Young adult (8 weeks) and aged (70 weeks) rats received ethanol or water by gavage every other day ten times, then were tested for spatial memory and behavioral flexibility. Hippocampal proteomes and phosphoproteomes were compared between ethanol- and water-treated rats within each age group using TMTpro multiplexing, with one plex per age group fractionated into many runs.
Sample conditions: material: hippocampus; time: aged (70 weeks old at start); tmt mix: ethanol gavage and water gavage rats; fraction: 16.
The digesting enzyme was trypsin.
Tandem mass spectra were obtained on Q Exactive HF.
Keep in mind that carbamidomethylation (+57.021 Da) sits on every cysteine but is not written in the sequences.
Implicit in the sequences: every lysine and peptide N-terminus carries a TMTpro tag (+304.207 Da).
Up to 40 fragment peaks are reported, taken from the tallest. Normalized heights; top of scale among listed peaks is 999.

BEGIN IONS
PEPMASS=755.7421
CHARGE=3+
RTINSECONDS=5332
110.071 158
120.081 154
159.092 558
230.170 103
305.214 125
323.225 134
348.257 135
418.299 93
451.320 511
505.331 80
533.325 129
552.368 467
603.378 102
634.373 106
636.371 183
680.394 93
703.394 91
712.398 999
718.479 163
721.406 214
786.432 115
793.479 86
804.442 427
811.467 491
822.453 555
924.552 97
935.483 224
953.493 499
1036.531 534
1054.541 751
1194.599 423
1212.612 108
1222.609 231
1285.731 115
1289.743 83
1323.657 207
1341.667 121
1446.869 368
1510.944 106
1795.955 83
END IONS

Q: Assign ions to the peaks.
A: 451.320 (y1+ +K), 552.368 (y2+ +T), 712.398 (y3+ +C), 811.467 (y4+ +V), 924.552 (y5+ +L), 418.299 (b1+ +L), 533.325 (b2+ +D), 634.373 (b3+ +T), 721.406 (b4+ +S), 822.453 (b5+ +T), 953.493 (b6+ +M), 1054.541 (b7+ +T), 1341.667 (b9+ +WT), 703.394 (b4-H2O+), 804.442 (b5-H2O+), 935.483 (b6-H2O+), 1036.531 (b7-H2O+), 1222.609 (b8-H2O+), 1323.657 (b9-H2O+), 505.331 (a2+), 159.092 (Imm-W), 305.214 (intact tag)

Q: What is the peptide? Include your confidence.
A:
1) LDTSTMTWTLVCTK [99%]